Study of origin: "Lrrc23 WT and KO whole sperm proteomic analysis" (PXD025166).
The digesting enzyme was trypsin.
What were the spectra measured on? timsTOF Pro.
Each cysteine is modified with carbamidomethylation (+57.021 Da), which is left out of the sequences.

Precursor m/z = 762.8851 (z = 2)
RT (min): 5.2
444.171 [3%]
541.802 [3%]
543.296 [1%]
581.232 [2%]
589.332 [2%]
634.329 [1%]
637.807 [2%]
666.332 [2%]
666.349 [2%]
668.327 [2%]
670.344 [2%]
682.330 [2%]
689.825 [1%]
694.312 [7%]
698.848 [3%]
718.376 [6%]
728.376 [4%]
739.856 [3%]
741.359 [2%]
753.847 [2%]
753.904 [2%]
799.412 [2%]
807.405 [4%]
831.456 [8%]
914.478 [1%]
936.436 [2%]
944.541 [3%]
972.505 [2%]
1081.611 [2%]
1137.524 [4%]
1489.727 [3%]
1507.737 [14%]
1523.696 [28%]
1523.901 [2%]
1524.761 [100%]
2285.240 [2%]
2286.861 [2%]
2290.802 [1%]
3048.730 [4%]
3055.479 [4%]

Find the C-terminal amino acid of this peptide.
The residue is lysine (K).

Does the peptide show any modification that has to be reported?
No.

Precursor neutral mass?
1523.756 Da, calculated as (m/z − 1.00728) × 2.

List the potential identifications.
NAEEHLLEAENKK (99%)

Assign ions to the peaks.
y(5)	589.332
y(6)	718.376
y(7)	831.456
y(8)	944.541
y(9)	1081.611
y(11)^2	670.344
b(4)	444.171
b(5)	581.232
b(6)	694.312
b(7)	807.405
b(8)	936.436
b(12)^2	689.825
prec	1524.761